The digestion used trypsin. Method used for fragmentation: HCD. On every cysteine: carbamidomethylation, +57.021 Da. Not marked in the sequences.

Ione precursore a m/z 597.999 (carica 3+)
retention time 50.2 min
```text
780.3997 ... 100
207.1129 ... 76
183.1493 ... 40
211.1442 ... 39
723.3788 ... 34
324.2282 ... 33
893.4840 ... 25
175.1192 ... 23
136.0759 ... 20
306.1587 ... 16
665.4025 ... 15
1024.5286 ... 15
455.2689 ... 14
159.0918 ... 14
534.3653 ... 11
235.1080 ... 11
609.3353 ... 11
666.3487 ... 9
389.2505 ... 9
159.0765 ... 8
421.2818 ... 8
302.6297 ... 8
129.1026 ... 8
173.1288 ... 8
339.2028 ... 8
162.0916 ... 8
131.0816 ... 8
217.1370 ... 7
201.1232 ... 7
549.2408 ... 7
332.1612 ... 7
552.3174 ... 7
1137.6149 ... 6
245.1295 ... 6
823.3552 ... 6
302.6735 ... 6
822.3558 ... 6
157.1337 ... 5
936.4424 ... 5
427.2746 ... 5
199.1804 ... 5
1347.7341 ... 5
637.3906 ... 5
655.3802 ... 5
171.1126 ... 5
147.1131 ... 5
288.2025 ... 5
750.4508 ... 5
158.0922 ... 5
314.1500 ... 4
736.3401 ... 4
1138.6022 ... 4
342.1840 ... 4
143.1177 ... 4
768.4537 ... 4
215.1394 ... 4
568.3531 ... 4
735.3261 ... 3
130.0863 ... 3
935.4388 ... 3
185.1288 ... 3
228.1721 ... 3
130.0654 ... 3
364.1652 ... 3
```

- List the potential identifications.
  SFPIPLLMLGGGGYTIR
ID confidence: 99%
Not ruled out: none in contention

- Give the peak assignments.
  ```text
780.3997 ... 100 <y8>
207.1129 ... 76 <a2>
183.1493 ... 40 <PI-28 internal>
211.1442 ... 39 <PI internal>
723.3788 ... 34 <y7>
324.2282 ... 33 <IPL internal>
893.4840 ... 25 <y9>
175.1192 ... 23 <y1>
136.0759 ... 20 <imm Y>
306.1587 ... 16 <none>
665.4025 ... 15 <PIPLLM internal>
1024.5286 ... 15 <y10>
455.2689 ... 14 <FPIP internal>
159.0918 ... 14 <none>
534.3653 ... 11 <PIPLL internal>
235.1080 ... 11 <b2>
609.3353 ... 11 <y5>
666.3487 ... 9 <y6>
389.2505 ... 9 <y3>
159.0765 ... 8 <none>
421.2818 ... 8 <PIPL internal>
302.6297 ... 8 <none>
129.1026 ... 8 <none>
173.1288 ... 8 <none>
339.2028 ... 8 <none>
162.0916 ... 8 <none>
131.0816 ... 8 <none>
217.1370 ... 7 <none>
201.1232 ... 7 <none>
549.2408 ... 7 <none>
332.1612 ... 7 <b3>
552.3174 ... 7 <y4>
1137.6149 ... 6 <y11>
245.1295 ... 6 <FP internal>
823.3552 ... 6 <none>
302.6735 ... 6 <none>
822.3558 ... 6 <none>
157.1337 ... 5 <none>
936.4424 ... 5 <none>
427.2746 ... 5 <none>
199.1804 ... 5 <none>
1347.7341 ... 5 <y13>
637.3906 ... 5 <none>
655.3802 ... 5 <b6>
171.1126 ... 5 <LG internal>
147.1131 ... 5 <none>
288.2025 ... 5 <y2>
750.4508 ... 5 <b7-18>
158.0922 ... 5 <y1-17>
314.1500 ... 4 <b3-18>
736.3401 ... 4 <none>
1138.6022 ... 4 <none>
342.1840 ... 4 <none>
143.1177 ... 4 <LG-28 internal>
768.4537 ... 4 <none>
215.1394 ... 4 <TI internal>
568.3531 ... 4 <PLLML internal>
735.3261 ... 3 <none>
130.0863 ... 3 <none>
935.4388 ... 3 <none>
185.1288 ... 3 <none>
228.1721 ... 3 <none>
130.0654 ... 3 <none>
364.1652 ... 3 <none>
```

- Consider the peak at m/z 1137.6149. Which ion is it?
  You are looking at y11 at m/z 1137.6149, which corresponds to the last 11 residues (LMLGGGGYTIR), charge 1+.